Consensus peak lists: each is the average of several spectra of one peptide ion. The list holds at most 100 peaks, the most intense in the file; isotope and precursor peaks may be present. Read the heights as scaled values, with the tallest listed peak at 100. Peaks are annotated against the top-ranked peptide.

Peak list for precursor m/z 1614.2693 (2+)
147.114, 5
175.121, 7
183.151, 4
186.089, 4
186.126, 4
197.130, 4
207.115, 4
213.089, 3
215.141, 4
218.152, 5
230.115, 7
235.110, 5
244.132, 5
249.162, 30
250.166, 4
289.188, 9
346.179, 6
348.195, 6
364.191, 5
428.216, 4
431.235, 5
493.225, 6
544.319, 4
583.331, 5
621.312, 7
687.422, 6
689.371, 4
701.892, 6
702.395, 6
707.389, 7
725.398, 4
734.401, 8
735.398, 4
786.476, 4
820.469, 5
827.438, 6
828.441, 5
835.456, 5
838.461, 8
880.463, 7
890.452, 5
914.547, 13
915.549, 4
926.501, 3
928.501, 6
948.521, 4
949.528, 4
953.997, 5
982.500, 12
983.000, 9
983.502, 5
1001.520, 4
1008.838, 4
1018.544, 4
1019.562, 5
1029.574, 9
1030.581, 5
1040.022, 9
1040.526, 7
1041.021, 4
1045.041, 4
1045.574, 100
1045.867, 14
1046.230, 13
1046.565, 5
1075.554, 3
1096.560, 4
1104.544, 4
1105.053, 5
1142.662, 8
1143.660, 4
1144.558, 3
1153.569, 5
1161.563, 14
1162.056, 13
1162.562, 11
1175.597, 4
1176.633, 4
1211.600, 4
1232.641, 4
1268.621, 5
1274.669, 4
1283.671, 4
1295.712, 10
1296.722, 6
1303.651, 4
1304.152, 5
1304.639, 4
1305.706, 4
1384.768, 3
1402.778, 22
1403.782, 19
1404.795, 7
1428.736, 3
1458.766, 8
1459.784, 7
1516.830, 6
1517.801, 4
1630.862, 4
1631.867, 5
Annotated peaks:
- 147.114: y1
- 218.152: y2
- 289.188: y3
- 687.422: y6
- 786.476: y7
- 914.547: y8
- 1029.574: y9
- 1142.662: y10
- 1305.706: y11
- 1402.778: y12
- 1516.830: y13
- 1630.862: y14
- 880.463: y15 2+
- 953.997: y16 2+
- 982.500: y17 2+
- 1040.022: y18 2+
- 1104.544: y19 2+
- 1161.563: y20 2+
- 1303.651: y23 2+
- 1384.768: y12-H2O
- 348.195: internal-YIA
- 915.549: y8 iso1
- 983.000: y17 2+ iso1
- 983.502: y17 2+ iso2
- 1030.581: y9 iso1
- 1040.526: y18 2+ iso1
- 1041.021: y18 2+ iso2
- 1105.053: y19 2+ iso1
- 1143.660: y10 iso1
- 1162.056: y20 2+ iso1
- 1162.562: y20 2+ iso2
- 1304.152: y23 2+ iso1
- 1304.639: y23 2+ iso2
- 1403.782: y12 iso1
- 1404.795: y12 iso2
- 1631.867: y14 iso1
Assignment: PTM[Oxidation]YIANVNEDGFENNPYLDQVREIAAK - 99%
Formula: C141H215N37O48S | Explained intensity: 37% | Backbone bonds with an ion: 19 of 27 | Protein: Ribosome-binding ATPase YchF (ychF, P0ABU2) | Organism: Escherichia coli | Order not fixed by the main ion series: P1-I5, A6-V8, R23-I25

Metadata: Sample organism: Escherichia coli. Dissociation method: HCD.